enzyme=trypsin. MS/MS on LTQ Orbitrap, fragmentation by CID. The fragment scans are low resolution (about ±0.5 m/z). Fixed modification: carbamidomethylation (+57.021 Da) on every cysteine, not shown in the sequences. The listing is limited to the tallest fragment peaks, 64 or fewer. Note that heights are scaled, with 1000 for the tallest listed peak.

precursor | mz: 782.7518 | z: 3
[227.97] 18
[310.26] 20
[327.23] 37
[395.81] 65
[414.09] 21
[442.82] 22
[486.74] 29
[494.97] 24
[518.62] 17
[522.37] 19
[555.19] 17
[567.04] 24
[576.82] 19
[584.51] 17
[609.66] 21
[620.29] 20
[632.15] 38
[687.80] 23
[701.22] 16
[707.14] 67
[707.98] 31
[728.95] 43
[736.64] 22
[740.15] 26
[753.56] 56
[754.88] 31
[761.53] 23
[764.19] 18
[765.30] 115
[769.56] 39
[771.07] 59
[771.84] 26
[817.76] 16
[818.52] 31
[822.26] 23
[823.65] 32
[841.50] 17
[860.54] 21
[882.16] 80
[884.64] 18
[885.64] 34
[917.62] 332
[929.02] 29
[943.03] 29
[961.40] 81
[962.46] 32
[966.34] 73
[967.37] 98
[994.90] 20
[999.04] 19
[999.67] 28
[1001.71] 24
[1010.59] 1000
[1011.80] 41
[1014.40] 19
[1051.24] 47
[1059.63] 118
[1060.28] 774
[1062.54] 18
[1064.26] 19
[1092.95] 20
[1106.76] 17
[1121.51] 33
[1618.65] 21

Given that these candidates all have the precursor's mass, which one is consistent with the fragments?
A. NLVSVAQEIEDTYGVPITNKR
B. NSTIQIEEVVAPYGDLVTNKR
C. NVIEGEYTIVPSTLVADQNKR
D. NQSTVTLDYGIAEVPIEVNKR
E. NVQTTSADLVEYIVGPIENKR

A - NLVSVAQEIEDTYGVPITNKR. b and y ions with a match: 17 for A, 3 for B, 5 for C, 0 for D and 3 for E.

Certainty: confident
Explained peaks: y18 2+ at 1010.59 | y19 2+ at 1060.28 | y16 2+ at 917.62 | y17 2+ at 967.37 | y15 2+ at 882.16 | y13 2+ at 753.56 | y19-H2O 2+ at 1051.24 | b3 at 327.23 | y18-H2O 2+ at 1001.71 | y8 2+ at 442.82 | b4 at 414.09 | b15 at 1618.65 | b8 at 841.50